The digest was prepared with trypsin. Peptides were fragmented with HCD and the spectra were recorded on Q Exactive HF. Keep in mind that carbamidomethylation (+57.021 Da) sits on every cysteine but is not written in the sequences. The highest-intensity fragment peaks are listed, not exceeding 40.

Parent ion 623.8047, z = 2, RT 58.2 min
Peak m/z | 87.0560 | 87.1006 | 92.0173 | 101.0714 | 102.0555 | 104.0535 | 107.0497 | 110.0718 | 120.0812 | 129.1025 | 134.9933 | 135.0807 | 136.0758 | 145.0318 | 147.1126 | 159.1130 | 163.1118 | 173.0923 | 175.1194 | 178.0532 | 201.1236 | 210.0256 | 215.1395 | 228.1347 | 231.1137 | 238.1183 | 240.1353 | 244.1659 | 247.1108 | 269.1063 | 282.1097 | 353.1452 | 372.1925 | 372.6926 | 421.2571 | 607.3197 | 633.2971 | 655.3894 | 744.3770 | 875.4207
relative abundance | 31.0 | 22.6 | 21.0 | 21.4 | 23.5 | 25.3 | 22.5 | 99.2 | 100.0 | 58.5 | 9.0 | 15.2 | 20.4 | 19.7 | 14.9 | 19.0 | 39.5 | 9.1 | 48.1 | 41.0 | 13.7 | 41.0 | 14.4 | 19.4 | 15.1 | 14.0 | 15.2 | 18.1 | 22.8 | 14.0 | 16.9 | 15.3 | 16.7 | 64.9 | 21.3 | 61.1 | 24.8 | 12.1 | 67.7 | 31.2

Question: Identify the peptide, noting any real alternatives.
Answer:
#1 [Gln->pyro-Glu]-QFIMHADFVR, 99%

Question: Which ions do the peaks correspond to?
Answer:
mz,ion
101.0714,immonium Q
104.0535,immonium M
110.0718,immonium H
120.0812,immonium F
175.1194,y1
231.1137,a2
269.1063,int. MH
372.1925,b3
372.6926,y6^2
421.2571,y3
607.3197,y5
744.3770,y6
875.4207,y7

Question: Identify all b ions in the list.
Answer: b3.

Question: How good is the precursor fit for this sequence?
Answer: The expected m/z is 623.8055, making the error -1.3 ppm.

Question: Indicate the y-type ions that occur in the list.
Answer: y1, y3, y5, y6 and y7.

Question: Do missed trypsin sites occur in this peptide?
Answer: Zero missed sites.